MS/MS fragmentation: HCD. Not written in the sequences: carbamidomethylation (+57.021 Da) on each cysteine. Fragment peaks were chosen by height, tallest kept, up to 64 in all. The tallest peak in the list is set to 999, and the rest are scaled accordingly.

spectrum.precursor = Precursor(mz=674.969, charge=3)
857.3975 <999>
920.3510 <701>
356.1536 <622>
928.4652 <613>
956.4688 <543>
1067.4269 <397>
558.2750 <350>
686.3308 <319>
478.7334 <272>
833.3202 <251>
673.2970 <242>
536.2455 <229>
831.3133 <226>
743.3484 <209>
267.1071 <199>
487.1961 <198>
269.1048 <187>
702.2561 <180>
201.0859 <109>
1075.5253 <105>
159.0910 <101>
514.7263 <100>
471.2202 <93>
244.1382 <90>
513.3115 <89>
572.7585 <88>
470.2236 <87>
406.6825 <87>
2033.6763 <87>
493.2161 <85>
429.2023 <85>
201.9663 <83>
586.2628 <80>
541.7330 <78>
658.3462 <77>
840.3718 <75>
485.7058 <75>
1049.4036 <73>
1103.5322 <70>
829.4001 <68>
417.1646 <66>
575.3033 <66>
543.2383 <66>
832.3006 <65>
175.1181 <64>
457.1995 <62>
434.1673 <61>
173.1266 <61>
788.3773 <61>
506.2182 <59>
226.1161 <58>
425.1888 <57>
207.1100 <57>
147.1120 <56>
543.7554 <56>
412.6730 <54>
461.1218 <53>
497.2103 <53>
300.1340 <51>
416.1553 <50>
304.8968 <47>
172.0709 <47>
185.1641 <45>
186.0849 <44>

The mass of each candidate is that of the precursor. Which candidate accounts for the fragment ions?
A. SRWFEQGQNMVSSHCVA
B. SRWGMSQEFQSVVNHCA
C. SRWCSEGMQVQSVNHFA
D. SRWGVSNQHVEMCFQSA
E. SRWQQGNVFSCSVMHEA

Option E, SRWQQGNVFSCSVMHEA. Matched b and y ion counts: 1 for A, 1 for B, 1 for C, 1 for D and 17 for E.

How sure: near certain
Fragment assignments:
159.0910: Imm-W
172.0709: internal GN
186.0849: internal QG
201.0859: y2-H2O
244.1382: b2
267.1071: internal HE
269.1048: internal MH
356.1536: y3
417.1646: y7^2
429.2023: b7^2
434.1673: internal SCSV
470.2236: b8-NH3^2
478.7334: b8^2
487.1961: y4
543.7554: b9-NH3^2
558.2750: b4
586.2628: y5
673.2970: y6
686.3308: b5
743.3484: b6
829.4001: a7
833.3202: y7
840.3718: b7-NH3
857.3975: b7
920.3510: y8
928.4652: a8
956.4688: b8
1049.4036: y9-H2O
1067.4269: y9
1103.5322: b9